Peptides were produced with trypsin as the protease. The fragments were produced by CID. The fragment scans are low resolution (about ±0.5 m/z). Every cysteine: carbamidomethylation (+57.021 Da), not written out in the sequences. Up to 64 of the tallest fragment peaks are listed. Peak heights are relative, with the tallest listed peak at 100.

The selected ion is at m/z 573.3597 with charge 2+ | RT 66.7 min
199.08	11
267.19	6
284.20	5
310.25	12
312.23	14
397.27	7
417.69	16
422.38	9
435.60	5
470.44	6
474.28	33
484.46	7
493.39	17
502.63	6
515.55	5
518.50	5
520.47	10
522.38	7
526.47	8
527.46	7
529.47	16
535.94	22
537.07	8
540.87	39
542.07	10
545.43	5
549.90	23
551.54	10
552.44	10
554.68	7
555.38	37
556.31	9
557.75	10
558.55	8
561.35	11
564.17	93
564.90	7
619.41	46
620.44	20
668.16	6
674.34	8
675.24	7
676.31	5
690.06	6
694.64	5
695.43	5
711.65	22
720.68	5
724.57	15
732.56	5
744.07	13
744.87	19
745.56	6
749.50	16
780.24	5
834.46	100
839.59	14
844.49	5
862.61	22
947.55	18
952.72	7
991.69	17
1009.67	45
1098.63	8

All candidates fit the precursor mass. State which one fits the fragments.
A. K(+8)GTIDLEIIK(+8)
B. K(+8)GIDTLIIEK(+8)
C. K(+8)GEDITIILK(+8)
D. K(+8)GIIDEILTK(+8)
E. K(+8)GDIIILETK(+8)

The answer is B, K(+8)GIDTLIIEK(+8). In terms of matched b and y ions, the counts are 4 for A, 11 for B, 4 for C, 4 for D and 5 for E.

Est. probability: 99%
Assignments:
* 284.20 = y2 +EK(+8)
* 397.27 = y3 +I
* 312.23 = y5^2 +LI
* 724.57 = y6 +T
* 839.59 = y7 +D
* 952.72 = y8 +I
* 1009.67 = y9 +G
* 422.38 = b4
* 749.50 = b7 +TLI
* 862.61 = b8 +I
* 991.69 = b9 +E
* 267.19 = y2-NH3
* 493.39 = y4-NH3
* 619.41 = b6-NH3
* 732.56 = b7-NH3
* 564.17 = precursor-H2O^2
* 620.44 = b6-NH3+i